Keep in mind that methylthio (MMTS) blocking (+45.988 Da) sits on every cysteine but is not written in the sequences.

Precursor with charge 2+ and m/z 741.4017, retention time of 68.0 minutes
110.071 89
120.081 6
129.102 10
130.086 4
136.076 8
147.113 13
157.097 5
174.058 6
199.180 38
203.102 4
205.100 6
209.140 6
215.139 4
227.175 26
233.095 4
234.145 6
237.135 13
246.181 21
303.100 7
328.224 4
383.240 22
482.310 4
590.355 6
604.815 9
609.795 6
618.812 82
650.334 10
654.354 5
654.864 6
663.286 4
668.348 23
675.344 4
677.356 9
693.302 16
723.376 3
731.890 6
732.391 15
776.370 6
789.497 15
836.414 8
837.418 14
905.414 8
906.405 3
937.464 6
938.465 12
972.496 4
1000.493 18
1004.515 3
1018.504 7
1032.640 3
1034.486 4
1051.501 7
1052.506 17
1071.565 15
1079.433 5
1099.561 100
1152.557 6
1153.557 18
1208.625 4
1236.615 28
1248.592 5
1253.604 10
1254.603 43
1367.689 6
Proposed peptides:
1. [+42.0106]-MEFSRPPLVHVK	very high, 99%
PTMs: acetylation on the N-terminus
Calculated mass: 1480.7861 Da
Precursor mass error: +1.9 ppm
Share of listed intensity explained: 60%
Taxon: Rattus norvegicus
Neutral mass: 1480.789 Da
Marked peaks:
147.113  y1 +K
246.181  y2 +V
383.240  y3 +H
482.310  y4 +V
789.497  y7 +PPL
1032.640  y9 +SR
590.355  y10^2 +F
174.058  b1 +[+42.0106]-M
303.100  b2 +E
693.302  b5 +FSR
1000.493  b8 +PPL
1099.561  b9 +V
1236.615  b10 +H
618.812  b10^2
668.348  b11^2 +V
129.102  y1-H2O
130.086  y1-NH3
972.496  a8
1071.565  a9
1208.625  a10
732.391  parent-H2O^2
209.140  int(VH-CO)
237.135  int(VH)
110.071  immonium H
120.081  immonium F
Probably co-isolated: ILTTNTWSSELSK/2 at m/z 740.39, with b2 227.175, y2 234.145, b3 328.224, y6 650.334, y7 836.414, y8 937.464, y9 1051.501, y10 1152.557, y11 1253.604

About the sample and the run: The material is from Rattus norvegicus. Experimental condition: strain: BXH6 recombinant inbred; material: liver; genotype: wild type. Peptides were generated by digestion with trypsin. Note that the data were acquired on Orbitrap Exploris 480 with HCD fragmentation.